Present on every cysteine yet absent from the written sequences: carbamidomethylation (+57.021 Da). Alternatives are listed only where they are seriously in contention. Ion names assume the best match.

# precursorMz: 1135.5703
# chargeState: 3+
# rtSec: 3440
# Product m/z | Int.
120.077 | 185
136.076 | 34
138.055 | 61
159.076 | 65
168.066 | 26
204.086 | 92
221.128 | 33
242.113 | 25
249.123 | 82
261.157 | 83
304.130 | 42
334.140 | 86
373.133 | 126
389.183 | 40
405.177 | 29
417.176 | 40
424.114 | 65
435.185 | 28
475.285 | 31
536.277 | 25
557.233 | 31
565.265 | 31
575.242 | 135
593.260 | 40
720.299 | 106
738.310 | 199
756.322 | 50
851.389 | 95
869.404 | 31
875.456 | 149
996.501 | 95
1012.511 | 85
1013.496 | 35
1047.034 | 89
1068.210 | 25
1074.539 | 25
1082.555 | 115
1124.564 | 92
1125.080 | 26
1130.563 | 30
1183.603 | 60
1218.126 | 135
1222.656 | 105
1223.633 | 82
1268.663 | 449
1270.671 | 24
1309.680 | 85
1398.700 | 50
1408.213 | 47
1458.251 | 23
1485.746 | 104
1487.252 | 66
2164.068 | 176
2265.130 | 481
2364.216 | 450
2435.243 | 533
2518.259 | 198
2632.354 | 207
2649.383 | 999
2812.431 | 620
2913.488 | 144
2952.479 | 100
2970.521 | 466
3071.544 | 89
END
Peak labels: 261.16 y2 +NK | 475.29 y4 +TI | 875.46 y8 | 1012.51 y9 +H | 1222.66 y11 +PL | 1309.68 y12 +S | 996.50 y18 2+ | 1047.03 y19 2+ +T | 2164.07 y20 +A | 1082.56 y20 2+ | 2265.13 y21 +T | 2364.22 y22 +V | 2435.24 y23 +A | 1218.13 y23 2+ | 1268.66 y24 2+ +T | 2649.38 y25 +I | 2812.43 y26 +Y | 2913.49 y27 +T | 2970.52 y28 +G | 1485.75 y28 2+ | 3071.54 y29 +T | 334.14 b3 +GEF | 435.19 b4 +T | 593.26 b6 +GT | 756.32 b7 +Y | 869.40 b8 +I | 1124.56 y21-NH3 2+ | 2518.26 y24-H2O | 2632.35 y25-NH3 | 2952.48 y28-H2O | 417.18 b4-H2O | 575.24 b6-H2O | 738.31 b7-H2O | 851.39 b8-H2O | 159.08 a2 | 221.13 internal FT-CO | 242.11 internal ATS[Dehydrated] | 249.12 internal FT | 136.08 imm. Y
Suggested sequence: GEFTGTYITAVTATS[Dehydrated]NEIKESPLHGTQNTINK
Probability correct: 35%
Other candidates: GEFTGTYITAVTATSNE[Dehydrated]IKESPLHGTQNTINK (confidence 25%); GEFTGTYITAVTATSNEIKE[Dehydrated]SPLHGTQNTINK (confidence 25%); something else (confidence 15%)
These differ only in where the modification sits.
From protein: Avidin (AVD, P02701) | Protein's organism: Gallus gallus

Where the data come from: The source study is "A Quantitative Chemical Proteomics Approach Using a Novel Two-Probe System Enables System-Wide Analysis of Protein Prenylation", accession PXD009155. Species in the dataset: Homo sapiens and Mus musculus. Digestion enzyme: trypsin. Data were collected on Q Exactive.